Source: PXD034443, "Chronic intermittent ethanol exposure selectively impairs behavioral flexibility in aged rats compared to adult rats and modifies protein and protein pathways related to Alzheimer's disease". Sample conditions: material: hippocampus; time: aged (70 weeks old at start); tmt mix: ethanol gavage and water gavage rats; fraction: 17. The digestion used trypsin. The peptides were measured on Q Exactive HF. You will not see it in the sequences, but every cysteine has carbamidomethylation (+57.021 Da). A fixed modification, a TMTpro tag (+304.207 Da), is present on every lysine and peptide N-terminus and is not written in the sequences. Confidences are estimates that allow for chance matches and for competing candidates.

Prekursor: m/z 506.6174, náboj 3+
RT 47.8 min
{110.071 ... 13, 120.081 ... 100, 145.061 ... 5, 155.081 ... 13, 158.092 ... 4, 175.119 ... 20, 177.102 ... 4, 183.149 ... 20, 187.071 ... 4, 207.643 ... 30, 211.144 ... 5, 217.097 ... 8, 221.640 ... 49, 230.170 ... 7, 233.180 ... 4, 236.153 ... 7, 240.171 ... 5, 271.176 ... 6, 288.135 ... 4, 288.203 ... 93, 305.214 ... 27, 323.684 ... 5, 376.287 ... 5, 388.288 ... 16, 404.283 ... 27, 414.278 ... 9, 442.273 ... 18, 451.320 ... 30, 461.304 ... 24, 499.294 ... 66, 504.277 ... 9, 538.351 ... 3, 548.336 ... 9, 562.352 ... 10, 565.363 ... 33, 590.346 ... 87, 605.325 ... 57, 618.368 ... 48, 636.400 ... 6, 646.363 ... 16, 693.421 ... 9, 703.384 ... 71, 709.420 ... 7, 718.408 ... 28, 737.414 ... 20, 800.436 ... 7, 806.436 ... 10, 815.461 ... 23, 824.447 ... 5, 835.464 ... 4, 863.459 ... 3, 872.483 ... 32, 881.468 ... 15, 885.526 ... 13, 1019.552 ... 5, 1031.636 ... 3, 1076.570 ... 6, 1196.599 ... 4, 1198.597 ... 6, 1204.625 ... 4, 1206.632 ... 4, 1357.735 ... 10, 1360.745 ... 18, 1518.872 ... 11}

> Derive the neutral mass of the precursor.
Using (m/z − 1.00728) × 3, the mass is 1516.830 Da.

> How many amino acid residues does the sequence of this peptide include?
11 residues.

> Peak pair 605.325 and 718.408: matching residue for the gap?
The gap equals 113.083 and corresponds to leucine or isoleucine (L/I), which has a residue mass of 113.084.

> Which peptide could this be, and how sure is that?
{"HGFGPITTDIR": 0.99}

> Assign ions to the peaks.
120.081 (immonium F), 288.203 (y2), 703.384 (b4), 499.294 (b2), 605.325 (y5), 221.640 (b1++), 618.368 (a3), 872.483 (y8), 718.408 (y6), 305.214 (tag ion), 815.461 (y7), 183.149 (int(PI-CO)), 175.119 (y1), 442.273 (b1), 646.363 (b3), 155.081 (int(GP)), 110.071 (immonium H), 504.277 (y4), 414.278 (a1), 800.436 (b5), 271.176 (y2-NH3), 1076.570 (y10), 323.684 (b3++), 1019.552 (y9), 211.144 (int(PI)), 158.092 (y1-NH3)
Apparently also in the isolation window: VGEFSGANK/3 at m/z 506.29, with 451.320 (y1), 461.304 (b2), 565.363 (y2), 590.346 (b3), 636.400 (y3), 693.421 (y4), 737.414 (b4), 824.447 (b5), 881.468 (b6)